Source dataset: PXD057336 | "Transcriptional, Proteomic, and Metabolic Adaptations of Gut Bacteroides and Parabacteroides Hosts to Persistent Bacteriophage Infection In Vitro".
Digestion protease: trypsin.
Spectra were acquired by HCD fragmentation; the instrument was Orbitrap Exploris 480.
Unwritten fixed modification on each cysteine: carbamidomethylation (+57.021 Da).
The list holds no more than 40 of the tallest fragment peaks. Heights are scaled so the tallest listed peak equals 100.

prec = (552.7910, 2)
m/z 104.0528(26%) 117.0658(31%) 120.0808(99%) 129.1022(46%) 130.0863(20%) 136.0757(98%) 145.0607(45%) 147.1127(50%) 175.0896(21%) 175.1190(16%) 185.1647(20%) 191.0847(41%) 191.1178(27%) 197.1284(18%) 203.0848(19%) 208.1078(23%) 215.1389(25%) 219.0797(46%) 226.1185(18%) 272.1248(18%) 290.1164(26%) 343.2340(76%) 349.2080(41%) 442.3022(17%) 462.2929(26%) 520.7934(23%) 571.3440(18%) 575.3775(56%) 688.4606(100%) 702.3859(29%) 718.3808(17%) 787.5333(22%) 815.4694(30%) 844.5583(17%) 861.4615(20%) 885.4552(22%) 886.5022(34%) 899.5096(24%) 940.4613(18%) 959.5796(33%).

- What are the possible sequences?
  {"M[Oxidation]AALMEVPVK": 0.99}

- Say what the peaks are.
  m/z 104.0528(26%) [M immonium] 117.0658(31%) [?] 120.0808(99%) [?] 129.1022(46%) [y1-H2O] 130.0863(20%) [y1-NH3] 136.0757(98%) [?] 145.0607(45%) [?] 147.1127(50%) [y1] 175.0896(21%) [?] 175.1190(16%) [?] 185.1647(20%) [?] 191.0847(41%) [a2] 191.1178(27%) [?] 197.1284(18%) [?] 203.0848(19%) [?] 208.1078(23%) [?] 215.1389(25%) [?] 219.0797(46%) [b2] 226.1185(18%) [b3-CH4SO] 272.1248(18%) [?] 290.1164(26%) [b3] 343.2340(76%) [y3] 349.2080(41%) [?] 442.3022(17%) [y4] 462.2929(26%) [?] 520.7934(23%) [p-CH4SO²⁺] 571.3440(18%) [y5] 575.3775(56%) [?] 688.4606(100%) [?] 702.3859(29%) [y6] 718.3808(17%) [?] 787.5333(22%) [?] 815.4694(30%) [y7] 844.5583(17%) [?] 861.4615(20%) [?] 885.4552(22%) [?] 886.5022(34%) [y8] 899.5096(24%) [?] 940.4613(18%) [b9-H2O] 959.5796(33%) [?].

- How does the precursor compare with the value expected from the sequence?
  Calculated m/z: 552.7932; error: -4.0 ppm.

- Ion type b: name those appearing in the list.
  b2 and b3.

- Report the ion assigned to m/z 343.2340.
  You are looking at y3 at m/z 343.2340, which corresponds to the last 3 residues (PVK), charge 1+.

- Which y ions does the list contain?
  y1, y3, y4, y5, y6, y7 and y8.